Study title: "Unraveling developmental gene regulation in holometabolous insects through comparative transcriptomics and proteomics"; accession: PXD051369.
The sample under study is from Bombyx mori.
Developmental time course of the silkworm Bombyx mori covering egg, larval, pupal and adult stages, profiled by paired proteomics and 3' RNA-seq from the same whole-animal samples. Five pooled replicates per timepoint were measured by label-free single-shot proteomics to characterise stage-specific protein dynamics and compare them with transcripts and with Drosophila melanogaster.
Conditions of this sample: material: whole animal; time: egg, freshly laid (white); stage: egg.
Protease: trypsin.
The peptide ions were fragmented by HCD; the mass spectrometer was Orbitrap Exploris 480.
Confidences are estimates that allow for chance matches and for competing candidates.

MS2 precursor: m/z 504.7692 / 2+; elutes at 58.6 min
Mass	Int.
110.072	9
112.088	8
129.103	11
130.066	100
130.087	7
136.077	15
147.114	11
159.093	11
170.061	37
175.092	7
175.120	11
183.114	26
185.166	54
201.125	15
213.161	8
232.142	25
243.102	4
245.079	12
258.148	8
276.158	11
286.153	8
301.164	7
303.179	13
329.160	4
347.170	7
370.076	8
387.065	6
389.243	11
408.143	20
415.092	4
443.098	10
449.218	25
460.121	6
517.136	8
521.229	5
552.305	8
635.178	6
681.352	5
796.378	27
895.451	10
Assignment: LVDEYLEK, 99%
Modified residues: none; Molecular formula: C46H73N9O16; Error: +6.3 ppm; Bond coverage: 7 of 7; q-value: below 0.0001; Order taken from the database: none
Annotation: 129.103 is y1-H2O+, 130.087 is y1-NH3+, 136.077 is immonium Y, 147.114 is y1+, 185.166 is a2+, 213.161 is b2+, 258.148 is y2-H2O+, 276.158 is y2+, 389.243 is y3+, 408.143 is internal DEY, 521.229 is internal DEYL, 552.305 is y4+, 681.352 is y5+, 796.378 is y6+, 895.451 is y7+